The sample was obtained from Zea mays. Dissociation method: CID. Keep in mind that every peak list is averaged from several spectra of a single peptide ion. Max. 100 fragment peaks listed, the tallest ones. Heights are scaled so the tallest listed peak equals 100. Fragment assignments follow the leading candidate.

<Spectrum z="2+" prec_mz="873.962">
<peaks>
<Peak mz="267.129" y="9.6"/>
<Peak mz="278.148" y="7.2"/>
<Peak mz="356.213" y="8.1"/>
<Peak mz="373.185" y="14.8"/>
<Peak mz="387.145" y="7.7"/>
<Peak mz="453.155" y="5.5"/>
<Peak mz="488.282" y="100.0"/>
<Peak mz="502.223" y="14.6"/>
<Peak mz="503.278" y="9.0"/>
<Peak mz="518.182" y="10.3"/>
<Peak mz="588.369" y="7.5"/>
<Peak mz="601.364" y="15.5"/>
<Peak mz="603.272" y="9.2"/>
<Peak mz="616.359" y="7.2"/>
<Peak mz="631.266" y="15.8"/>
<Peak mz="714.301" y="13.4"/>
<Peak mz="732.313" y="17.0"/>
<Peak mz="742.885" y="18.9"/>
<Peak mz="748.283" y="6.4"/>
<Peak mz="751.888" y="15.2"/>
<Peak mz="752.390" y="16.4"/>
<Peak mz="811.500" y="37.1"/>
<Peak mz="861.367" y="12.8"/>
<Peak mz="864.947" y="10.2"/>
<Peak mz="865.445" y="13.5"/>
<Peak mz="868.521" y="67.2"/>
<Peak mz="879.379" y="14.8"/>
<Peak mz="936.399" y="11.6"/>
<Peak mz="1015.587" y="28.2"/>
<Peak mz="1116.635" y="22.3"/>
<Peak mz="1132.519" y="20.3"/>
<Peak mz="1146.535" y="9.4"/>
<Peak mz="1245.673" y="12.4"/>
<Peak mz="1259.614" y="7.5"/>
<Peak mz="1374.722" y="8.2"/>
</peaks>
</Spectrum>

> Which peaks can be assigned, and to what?
y4 488.282; y8 868.521; y7 811.500; y9 1015.587; y10 1116.635; y13-H2O^2 742.885; b6 732.313; y13^2+i 752.390; b5 631.266; y5 601.364; y13^2 751.888; b3 373.185; b7 879.379; b4 502.223; precursor-H2O^2+i 865.445; b6-H2O 714.301; b7-H2O 861.367; y11 1245.673; b8 936.399; internal MQEE 518.182; precursor-H2O^2 864.947; b10 1146.535; a5 603.272; y12 1374.722; internal QEE 387.145; b11 1259.614; y2 278.148

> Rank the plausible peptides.
IMQEETFGPIIPIMK
Assignment confidence: 99%

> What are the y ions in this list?
y2, y4, y5, y7, y8, y9, y10, y11, y12 and y13.

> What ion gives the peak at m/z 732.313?
The m/z 732.313 peak is b6, meaning the first 6 residues (IMQEET), charge 1+.